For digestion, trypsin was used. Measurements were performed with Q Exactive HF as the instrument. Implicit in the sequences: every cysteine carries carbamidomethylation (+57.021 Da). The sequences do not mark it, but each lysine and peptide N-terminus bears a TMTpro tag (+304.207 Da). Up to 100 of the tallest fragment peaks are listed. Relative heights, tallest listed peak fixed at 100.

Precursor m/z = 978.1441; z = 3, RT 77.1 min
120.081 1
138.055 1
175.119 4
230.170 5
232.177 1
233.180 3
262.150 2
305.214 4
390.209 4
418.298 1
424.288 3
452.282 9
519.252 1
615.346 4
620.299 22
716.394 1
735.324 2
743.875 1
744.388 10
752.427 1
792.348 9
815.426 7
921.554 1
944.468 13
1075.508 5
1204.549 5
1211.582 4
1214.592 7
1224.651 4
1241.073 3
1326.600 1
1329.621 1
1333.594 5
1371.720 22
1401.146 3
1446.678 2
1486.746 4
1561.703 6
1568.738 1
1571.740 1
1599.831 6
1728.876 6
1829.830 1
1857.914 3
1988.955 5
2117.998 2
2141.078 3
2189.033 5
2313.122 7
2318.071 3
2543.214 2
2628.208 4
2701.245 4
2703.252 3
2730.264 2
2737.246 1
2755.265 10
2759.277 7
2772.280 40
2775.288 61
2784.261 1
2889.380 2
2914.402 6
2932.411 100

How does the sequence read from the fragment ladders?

The neutral mass of the precursor (m/z 978.1441, 3+) is 2931.410 Da.

y-ion series, C-terminus onward, starting at 19.018 (water plus a proton):
y1 175.119: +156.101 = R
y2 262.150: +87.031 = S
y3 390.209: +128.059 = Q
y4 519.252: +129.043 = E
y5 620.299: +101.047 = T
y6 735.324: +115.025 = D
y7 792.348: +57.024 = G
y8 1224.651: +432.303 = K(+304.21)
y9 1371.720: +147.069 = F
y10 1486.746: +115.026 = D
y11 1599.831: +113.085 = L/I
y12 1728.876: +129.045 = E
y13 1857.914: +129.038 = E
y14 1988.955: +131.041 = M
y15 2117.998: +129.043 = E
y16 2189.033: +71.035 = A
y17 2318.071: +129.038 = E
Between the last y ion and the whole peptide (MH+): 614.35 = possibly F + Y, after taking off the terminal +304.21 (order not shown)

Series: b; read from: N-terminus; start: a proton (1.007):
b1 452.282: +451.275 = F with the terminal +304.21
b2 615.346: +163.064 = Y
b3 744.388: +129.042 = E
b4 815.426: +71.038 = A
b5 944.468: +129.042 = E
b6 1075.508: +131.040 = M
b7 1204.549: +129.041 = E
b8 1333.594: +129.045 = E
b9 1446.678: +113.084 = L/I
b10 1561.703: +115.025 = D
b12 2141.078: +579.375 = possibly F + K(+304.21) (order not shown)
b14 2313.122: +172.044 = possibly D + G (order not shown)
b16 2543.214: +230.092 = possibly E + T, or M + V (order not shown)
Subtract the last b ion from the whole peptide (MH+, less water): 371.19 = an open gap

Match = FYEAEMEELDFKGDTEQSR, mass (calc.) = 2931.409 Da. The masses do not tell L from I, so that choice is not read from the ladders.

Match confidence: 0.99
What each peak is: 175.119 = y1+; 262.150 = y2+; 390.209 = y3+; 519.252 = y4+; 620.299 = y5+; 735.324 = y6+; 792.348 = y7+; 1224.651 = y8+; 1371.720 = y9+; 1486.746 = y10+; 743.875 = y10++; 1599.831 = y11+; 1728.876 = y12+; 1857.914 = y13+; 1988.955 = y14+; 2117.998 = y15+; 2189.033 = y16+; 2318.071 = y17+; 1241.073 = y18++; 452.282 = b1+; 615.346 = b2+; 744.388 = b3+; 815.426 = b4+; 944.468 = b5+; 1075.508 = b6+; 1204.549 = b7+; 1333.594 = b8+; 1446.678 = b9+; 1561.703 = b10+; 2141.078 = b12+; 2313.122 = b14+; 2543.214 = b16+; 424.288 = a1+; 716.394 = a3+; 2932.411 = parent+; 752.427 = internal DFKG; 120.081 = imm(F); 305.214 = tag ion